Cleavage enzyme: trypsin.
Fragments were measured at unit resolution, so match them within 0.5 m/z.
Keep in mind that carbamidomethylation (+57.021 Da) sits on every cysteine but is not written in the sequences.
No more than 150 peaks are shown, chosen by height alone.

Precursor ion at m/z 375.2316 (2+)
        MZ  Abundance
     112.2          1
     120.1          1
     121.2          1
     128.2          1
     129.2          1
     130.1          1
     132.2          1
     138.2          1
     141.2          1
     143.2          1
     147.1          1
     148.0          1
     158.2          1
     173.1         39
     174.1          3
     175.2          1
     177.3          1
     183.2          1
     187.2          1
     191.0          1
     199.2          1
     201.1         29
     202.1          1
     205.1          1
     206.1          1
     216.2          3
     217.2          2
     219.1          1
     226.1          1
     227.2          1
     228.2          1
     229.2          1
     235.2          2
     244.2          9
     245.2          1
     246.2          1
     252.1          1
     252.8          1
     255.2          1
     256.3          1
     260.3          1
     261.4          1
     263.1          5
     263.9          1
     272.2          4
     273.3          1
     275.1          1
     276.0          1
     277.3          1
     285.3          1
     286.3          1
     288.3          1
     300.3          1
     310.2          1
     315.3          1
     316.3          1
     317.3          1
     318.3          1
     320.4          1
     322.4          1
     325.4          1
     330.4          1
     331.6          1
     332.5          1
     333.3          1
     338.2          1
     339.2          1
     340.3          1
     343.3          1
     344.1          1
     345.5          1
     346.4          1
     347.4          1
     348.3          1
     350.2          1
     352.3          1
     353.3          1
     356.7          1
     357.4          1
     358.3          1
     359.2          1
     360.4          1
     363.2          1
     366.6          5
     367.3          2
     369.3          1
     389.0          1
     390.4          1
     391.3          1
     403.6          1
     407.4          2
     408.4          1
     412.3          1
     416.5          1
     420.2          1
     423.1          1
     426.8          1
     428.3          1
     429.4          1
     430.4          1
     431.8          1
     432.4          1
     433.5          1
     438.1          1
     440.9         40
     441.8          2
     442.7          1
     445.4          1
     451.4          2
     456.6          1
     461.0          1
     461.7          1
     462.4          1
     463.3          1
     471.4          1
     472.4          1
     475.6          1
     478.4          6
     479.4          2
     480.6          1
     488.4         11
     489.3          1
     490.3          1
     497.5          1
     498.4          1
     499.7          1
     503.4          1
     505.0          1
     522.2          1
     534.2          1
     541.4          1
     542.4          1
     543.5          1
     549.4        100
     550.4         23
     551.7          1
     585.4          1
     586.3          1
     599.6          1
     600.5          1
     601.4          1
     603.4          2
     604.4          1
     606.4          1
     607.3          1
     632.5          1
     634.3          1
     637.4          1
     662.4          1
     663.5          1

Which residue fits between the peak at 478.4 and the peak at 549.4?
The residue matching the gap of 71.0 is alanine (A), residue mass 71.0.

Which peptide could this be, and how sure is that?
SLAAFLK
Confidence: 98%

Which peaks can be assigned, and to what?
549.4  y5
173.1  a2
201.1  b2
550.4  y5 iso1
244.2  a3
478.4  y4
272.2  b3
603.4  b6
479.4  y4 iso1
604.4  b6 iso1

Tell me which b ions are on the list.
b2, b3 and b6.

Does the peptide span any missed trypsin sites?
None were missed.

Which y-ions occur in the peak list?
y4 and y5.

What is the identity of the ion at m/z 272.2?
The ion b3 accounts for m/z 272.2: the first 3 residues (SLA), charge 1+.